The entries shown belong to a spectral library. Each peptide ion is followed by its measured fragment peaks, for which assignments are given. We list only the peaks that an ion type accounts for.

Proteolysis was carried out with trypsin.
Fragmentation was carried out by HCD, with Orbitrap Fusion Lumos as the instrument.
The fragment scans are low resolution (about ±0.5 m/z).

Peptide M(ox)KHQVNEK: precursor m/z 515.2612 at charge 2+
peak_mz:754.4, ab:100, ion:y(6)
peak_mz:755.4, ab:39, ion:y(6) 13C
peak_mz:377.8, ab:37, ion:y(6)++ or b(6)++
peak_mz:276.1, ab:34, ion:b(2) or y(2)
peak_mz:506.2, ab:30, ion:parent-H2O++
peak_mz:617.4, ab:25, ion:y(5)
peak_mz:390.3, ab:24, ion:y(3)
peak_mz:883.5, ab:19, ion:b(7)
peak_mz:258.1, ab:15, ion:b(2)-H2O or y(2)-H2O
peak_mz:640.3, ab:14, ion:b(5)
How sure: confident